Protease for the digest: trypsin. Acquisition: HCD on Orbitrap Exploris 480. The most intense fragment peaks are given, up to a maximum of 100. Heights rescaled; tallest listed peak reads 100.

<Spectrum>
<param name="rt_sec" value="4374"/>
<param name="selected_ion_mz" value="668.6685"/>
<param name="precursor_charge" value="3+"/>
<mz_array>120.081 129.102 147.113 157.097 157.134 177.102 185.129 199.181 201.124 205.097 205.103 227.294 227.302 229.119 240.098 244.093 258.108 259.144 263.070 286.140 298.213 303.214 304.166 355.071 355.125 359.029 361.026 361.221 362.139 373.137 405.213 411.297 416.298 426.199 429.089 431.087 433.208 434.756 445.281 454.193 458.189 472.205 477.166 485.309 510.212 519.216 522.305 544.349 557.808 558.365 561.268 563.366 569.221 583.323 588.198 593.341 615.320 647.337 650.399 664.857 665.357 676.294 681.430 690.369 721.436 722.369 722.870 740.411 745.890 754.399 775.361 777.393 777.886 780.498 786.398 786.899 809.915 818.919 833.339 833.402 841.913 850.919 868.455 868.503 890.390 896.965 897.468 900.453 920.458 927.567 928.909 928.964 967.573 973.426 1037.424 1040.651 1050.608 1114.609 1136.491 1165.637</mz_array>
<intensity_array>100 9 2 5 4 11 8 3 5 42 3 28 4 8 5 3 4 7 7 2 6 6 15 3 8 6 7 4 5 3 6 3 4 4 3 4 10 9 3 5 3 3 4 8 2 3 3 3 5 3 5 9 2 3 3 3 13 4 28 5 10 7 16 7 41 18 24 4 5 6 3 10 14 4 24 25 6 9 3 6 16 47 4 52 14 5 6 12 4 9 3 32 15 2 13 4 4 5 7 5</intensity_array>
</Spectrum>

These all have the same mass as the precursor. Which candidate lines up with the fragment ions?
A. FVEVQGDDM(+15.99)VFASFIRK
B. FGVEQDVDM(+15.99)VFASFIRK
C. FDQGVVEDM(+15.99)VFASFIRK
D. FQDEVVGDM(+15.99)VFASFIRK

B; FGVEQDVDM(+15.99)VFASFIRK.

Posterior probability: 99%
Interpreted peaks:
ion	m/z
imm. F	120.081
y(7)+	868.503
y(14)++	850.919
b(2)+	205.097
y(6)+	721.436
y(16)++	928.964
y(5)+	650.399
y(13)++ 13C	786.899
y(13)++	786.398
y(12)++ 13C	722.870
y(12)++	722.369
y(14)-H2O++	841.913
y(8)+	967.573
b(3)+	304.166
b(8)+	890.390
y(13)-NH3++	777.886
b(9)+	1037.424
y(10)++	615.320
y(15)++	900.453
a(2)+	177.102
y(13)-H2O++	777.393
b(4)+	433.208
y(14)-CH4SO++	818.919
y(4)+	563.366
y(1)-H2O+	129.102
y(7)++	434.756
internal VE	229.119
internal EQD-H2O	355.125
y(12)-CH4SO++	690.369
b(6)+	676.294
b(10)+	1136.491
internal DM(+15.99)	263.070
y(13)-CH4SO++	754.399
y(16)-CH4SO++ 13C	897.468
a(4)+	405.213
y(2)+	303.214
internal EQ-H2O	240.098
y(9)++	557.808
internal VE-CO	201.124
y(11)++	664.857
b(5)+	561.268
y(9)+	1114.609
y(10)-CH4SO+	1165.637
internal GV	157.097
internal VDM(+15.99)	362.139
y(16)-CH4SO++	896.965
y(3)+	416.298
internal EQ	258.108
y(9)-CH4SO+	1050.608
y(6)++	361.221
y(15)-CH4SO++	868.455
p-CH4SO+++	647.337
internal DVDM(+15.99)	477.166
internal EQD	373.137
b(7)+	775.361
internal QDVD	458.189
internal QD	244.093
y(10)-CH4SO++	583.323
internal VEQD	472.205
b(9)-CH4SO+	973.426
y(1)+	147.113
internal GVE	286.140